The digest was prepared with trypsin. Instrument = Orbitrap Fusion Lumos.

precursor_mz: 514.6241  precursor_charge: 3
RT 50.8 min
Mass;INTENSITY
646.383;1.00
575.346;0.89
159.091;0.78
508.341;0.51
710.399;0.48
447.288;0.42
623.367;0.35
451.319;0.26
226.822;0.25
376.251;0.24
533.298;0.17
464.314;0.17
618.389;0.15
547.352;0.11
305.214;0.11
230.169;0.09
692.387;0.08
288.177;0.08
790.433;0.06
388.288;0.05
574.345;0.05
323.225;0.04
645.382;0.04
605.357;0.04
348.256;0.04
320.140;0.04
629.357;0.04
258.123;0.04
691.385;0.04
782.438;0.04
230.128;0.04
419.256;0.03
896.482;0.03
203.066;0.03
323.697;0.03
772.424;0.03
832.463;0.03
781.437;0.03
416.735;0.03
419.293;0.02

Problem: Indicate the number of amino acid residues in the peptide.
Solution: 9 residues in total.

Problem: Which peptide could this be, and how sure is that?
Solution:
  [TMTpro]-AAQAWSDGK[TMTpro] | firm, 99%

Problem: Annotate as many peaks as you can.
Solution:
mz,ion
451.319,y1
508.341,y2
623.367,y3
710.399,y4
896.482,y5
376.251,b1
447.288,b2
575.346,b3
646.383,b4
832.463,b5
605.357,y3-H2O
692.387,y4-H2O
629.357,b4-NH3
348.256,a1
419.293,a2
547.352,a3
618.389,a4
203.066,int SD
230.128,int AW-CO
258.123,int AW
159.091,Imm-W
305.214,intact tag